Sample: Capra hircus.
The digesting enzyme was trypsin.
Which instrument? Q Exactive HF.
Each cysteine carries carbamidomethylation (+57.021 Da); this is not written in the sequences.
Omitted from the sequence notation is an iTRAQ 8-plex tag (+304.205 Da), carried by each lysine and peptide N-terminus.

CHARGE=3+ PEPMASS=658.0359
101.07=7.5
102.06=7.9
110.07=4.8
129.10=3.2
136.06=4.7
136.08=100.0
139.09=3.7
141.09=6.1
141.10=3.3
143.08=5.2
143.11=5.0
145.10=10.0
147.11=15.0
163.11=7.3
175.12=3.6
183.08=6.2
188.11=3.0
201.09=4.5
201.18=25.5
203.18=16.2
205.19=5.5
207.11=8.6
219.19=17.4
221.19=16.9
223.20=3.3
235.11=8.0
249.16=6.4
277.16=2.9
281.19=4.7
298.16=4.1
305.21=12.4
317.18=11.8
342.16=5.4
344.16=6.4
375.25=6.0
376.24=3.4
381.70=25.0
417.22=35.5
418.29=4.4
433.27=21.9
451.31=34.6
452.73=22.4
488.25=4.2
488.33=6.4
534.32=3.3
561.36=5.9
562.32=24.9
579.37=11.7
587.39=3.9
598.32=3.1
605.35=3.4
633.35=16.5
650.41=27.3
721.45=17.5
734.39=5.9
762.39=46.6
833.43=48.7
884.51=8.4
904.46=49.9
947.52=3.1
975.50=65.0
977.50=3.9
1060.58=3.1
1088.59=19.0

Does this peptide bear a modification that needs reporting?
None.

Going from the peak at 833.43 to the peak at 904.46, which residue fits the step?
The peaks are 71.03 apart, matching alanine (A) with residue mass 71.04.

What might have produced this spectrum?
QEAEAAALYAAQK, probability 99%

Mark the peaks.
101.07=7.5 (immonium Q)
102.06=7.9 (immonium E)
110.07=4.8 (?)
129.10=3.2 (?)
136.06=4.7 (?)
136.08=100.0 (immonium Y)
139.09=3.7 (?)
141.09=6.1 (?)
141.10=3.3 (?)
143.08=5.2 (AA internal)
143.11=5.0 (?)
145.10=10.0 (?)
147.11=15.0 (?)
163.11=7.3 (?)
175.12=3.6 (?)
183.08=6.2 (EA-H2O internal)
188.11=3.0 (?)
201.09=4.5 (EA internal)
201.18=25.5 (?)
203.18=16.2 (?)
205.19=5.5 (?)
207.11=8.6 (?)
219.19=17.4 (?)
221.19=16.9 (?)
223.20=3.3 (?)
235.11=8.0 (?)
249.16=6.4 (LY-CO internal)
277.16=2.9 (LY internal)
281.19=4.7 (?)
298.16=4.1 (?)
305.21=12.4 (tag ion)
317.18=11.8 (?)
342.16=5.4 (?)
344.16=6.4 (?)
375.25=6.0 (?)
376.24=3.4 (?)
381.70=25.0 (?)
417.22=35.5 (?)
418.29=4.4 (?)
433.27=21.9 (b1)
451.31=34.6 (y1)
452.73=22.4 (?)
488.25=4.2 (?)
488.33=6.4 (?)
534.32=3.3 (a2)
561.36=5.9 (y2-H2O)
562.32=24.9 (b2)
579.37=11.7 (y2)
587.39=3.9 (?)
598.32=3.1 (?)
605.35=3.4 (a3)
633.35=16.5 (b3)
650.41=27.3 (y3)
721.45=17.5 (y4)
734.39=5.9 (a4)
762.39=46.6 (b4)
833.43=48.7 (b5)
884.51=8.4 (y5)
904.46=49.9 (b6)
947.52=3.1 (?)
975.50=65.0 (b7)
977.50=3.9 (?)
1060.58=3.1 (a8)
1088.59=19.0 (b8)

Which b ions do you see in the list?
b1, b2, b3, b4, b5, b6, b7 and b8.

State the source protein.
Ciliary rootlet coiled-coil, rootletin (CROCC, A0A452G2Y3), residues 1796 to 1808; the same sequence is also encoded elsewhere (other genes: 5).